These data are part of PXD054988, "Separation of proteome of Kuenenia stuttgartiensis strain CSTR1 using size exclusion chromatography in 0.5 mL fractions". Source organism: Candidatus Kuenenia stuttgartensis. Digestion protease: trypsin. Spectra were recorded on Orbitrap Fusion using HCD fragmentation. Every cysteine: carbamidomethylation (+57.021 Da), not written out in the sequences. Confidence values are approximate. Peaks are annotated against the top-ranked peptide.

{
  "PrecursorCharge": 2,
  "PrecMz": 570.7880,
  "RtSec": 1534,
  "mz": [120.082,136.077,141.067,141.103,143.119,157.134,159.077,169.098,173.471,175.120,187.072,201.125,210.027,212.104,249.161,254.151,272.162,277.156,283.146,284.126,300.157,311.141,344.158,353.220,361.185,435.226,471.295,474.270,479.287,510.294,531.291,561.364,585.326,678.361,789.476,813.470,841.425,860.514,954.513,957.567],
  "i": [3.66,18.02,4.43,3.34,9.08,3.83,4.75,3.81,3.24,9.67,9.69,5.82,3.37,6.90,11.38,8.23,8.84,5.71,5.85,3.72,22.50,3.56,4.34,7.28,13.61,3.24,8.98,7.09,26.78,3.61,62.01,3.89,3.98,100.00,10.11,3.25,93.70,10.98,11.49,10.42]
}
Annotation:
ion	m/z
y1	175.120
y3	361.185
y4	474.270
y5	531.291
y6	678.361
y7	841.425
y8	954.513
b2	187.072
b3	300.157
y3-17	344.158
a2	159.077
a3	272.162
internal IY-28	249.161
internal IY	277.156
internal YF-28	283.146
internal YF	311.141
imm(F)	120.082
imm(Y)	136.077
Call: ADIYFGIGER 99%
Theoretical neutral mass: 1139.5611 Da; Intensity explained: 73%; Bond coverage: 7 of 9; Precursor neutral mass: 1139.561 Da; Order not fixed by the main ion series: A1-D2, G8-E9